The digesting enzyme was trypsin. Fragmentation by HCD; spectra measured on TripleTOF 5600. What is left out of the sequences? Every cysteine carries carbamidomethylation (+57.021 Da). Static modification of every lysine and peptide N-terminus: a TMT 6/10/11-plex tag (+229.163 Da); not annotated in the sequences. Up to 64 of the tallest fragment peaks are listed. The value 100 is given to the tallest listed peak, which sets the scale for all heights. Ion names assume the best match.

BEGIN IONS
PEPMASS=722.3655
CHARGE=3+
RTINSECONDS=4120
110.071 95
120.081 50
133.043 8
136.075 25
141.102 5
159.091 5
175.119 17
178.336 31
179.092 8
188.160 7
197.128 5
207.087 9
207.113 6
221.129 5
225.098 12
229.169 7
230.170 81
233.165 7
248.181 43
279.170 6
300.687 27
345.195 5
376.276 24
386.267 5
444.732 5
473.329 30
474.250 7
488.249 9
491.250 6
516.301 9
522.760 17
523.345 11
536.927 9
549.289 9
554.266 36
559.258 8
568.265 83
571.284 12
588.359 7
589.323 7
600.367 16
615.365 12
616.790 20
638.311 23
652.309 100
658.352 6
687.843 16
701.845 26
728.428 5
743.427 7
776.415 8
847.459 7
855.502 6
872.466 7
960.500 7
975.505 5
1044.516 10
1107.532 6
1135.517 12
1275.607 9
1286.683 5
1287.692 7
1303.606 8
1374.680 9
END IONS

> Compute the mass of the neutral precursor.
That works out to 2164.075 Da: (m/z − 1.00728) × 3.

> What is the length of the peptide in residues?
Peptide length = 16 residues.

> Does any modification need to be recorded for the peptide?
None.

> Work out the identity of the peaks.
- y2 +FI, 279.170
- b1 +R, 386.267
- b3 +VD, 600.367
- b3^2, 300.687
- b4 +Q, 728.428
- b5^2 +C, 444.732
- b6^2 +S, 488.249
- b7 +C, 1135.517
- b7^2, 568.265
- b8^2 +P, 616.790
- b9 +A, 1303.606
- b9^2, 652.309
- b10^2 +V, 701.845
- b7-18^2, 559.258
- a7, 1107.532
- a9, 1275.607
- int(HS-18), 207.087
- int(HS), 225.098
- imm(H), 110.071
- imm(F), 120.081
- imm(C(cam)), 133.043
- intact tag, 230.170

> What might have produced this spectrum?
1. RVDQCSCPAVHSFIFI, probability 0.99

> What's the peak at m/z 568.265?
The signal at m/z 568.265 is annotated b7^2: the first 7 residues (RVDQCSC), charge 2+.

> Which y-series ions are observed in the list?
y2.